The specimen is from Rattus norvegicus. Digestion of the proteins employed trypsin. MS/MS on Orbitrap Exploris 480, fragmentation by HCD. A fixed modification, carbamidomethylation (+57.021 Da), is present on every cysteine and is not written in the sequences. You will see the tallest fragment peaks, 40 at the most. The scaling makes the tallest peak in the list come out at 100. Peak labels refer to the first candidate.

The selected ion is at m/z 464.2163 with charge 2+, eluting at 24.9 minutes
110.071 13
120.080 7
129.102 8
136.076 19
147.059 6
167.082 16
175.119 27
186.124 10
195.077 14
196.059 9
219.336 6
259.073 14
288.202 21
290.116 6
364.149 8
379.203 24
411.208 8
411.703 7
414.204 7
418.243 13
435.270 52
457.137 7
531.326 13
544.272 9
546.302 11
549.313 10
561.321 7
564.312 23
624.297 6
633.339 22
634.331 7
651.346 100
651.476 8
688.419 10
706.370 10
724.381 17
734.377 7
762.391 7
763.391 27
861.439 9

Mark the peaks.
175.119: y1 +R, 288.202: y2 +I, 435.270: y3 +F, 564.312: y4 +E, 651.346: y5 +S, 418.243: y3-17, 546.302: y4-18, 633.339: y5-18, 734.377: y6-64, 259.073: b2-18, 364.149: internal-SEF, 120.080: F immonium

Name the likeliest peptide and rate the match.
EM[Oxidation]SEFIR
How sure: 99%
Not ruled out: none found